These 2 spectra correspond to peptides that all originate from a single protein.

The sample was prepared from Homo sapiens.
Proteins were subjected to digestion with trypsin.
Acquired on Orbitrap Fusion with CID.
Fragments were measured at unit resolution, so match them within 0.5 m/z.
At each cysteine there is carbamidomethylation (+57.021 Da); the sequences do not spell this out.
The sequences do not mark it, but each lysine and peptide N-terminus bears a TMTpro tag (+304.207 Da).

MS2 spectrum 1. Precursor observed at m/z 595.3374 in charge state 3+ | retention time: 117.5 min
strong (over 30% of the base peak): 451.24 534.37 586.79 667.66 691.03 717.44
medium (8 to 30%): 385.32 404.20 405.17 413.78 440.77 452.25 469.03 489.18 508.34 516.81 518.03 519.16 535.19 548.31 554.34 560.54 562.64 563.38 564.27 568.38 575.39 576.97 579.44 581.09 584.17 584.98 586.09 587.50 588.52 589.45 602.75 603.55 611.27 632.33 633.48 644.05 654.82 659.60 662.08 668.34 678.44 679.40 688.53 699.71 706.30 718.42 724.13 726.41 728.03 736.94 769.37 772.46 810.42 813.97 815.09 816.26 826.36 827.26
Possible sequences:
* ALLDLQGHLDAASR | 99%
Labelled peaks: 385.32 = y7++, 404.20 = y4, 413.78 = y8++, 508.34 = b7++, 519.16 = y5, 534.37 = y10++, 576.97 = b8++, 632.33 = y6, 633.48 = b9++, 691.03 = b10++, 717.44 = b4, 718.42 = b4 M+1, 726.41 = b11++, 769.37 = y7, 826.36 = y8, 827.26 = y8 M+1

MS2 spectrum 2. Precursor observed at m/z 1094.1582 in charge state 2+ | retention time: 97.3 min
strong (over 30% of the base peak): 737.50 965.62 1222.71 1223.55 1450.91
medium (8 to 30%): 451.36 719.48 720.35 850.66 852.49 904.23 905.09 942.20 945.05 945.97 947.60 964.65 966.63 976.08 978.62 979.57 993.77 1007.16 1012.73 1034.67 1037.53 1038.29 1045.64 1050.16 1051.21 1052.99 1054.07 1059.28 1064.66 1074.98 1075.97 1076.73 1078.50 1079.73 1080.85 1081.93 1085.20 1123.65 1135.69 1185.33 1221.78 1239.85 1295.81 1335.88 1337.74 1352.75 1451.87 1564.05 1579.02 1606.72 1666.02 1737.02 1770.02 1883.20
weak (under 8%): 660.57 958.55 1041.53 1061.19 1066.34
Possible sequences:
* LKDSAVLDQSAK | 99%
Labelled peaks: 451.36 = y1, 660.57 = y10-H2O++, 719.48 = y4-H2O, 720.35 = y4-NH3, 737.50 = y4, 850.66 = b2, 852.49 = y5, 947.60 = b3-H2O or y6-H2O, 965.62 = y6 or b3, 1034.67 = b4-H2O, 1064.66 = y7, 1085.20 = precursor-H2O++, 1123.65 = b5, 1135.69 = y8, 1222.71 = y9, 1223.55 = y9 M+1, 1335.88 = b7, 1337.74 = y10, 1450.91 = b8, 1451.87 = b8 M+1, 1579.02 = b9, 1666.02 = b10, 1737.02 = b11, 1770.02 = y11

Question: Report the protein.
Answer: Rab11 family-interacting protein 5 (RAB11FIP5, Q9BXF6).

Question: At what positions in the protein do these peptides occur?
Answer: ALLDLQGHLDAASR (320-333), LKDSAVLDQSAK (585-596).

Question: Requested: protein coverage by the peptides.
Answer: 26 of the 653 residues, or 4%.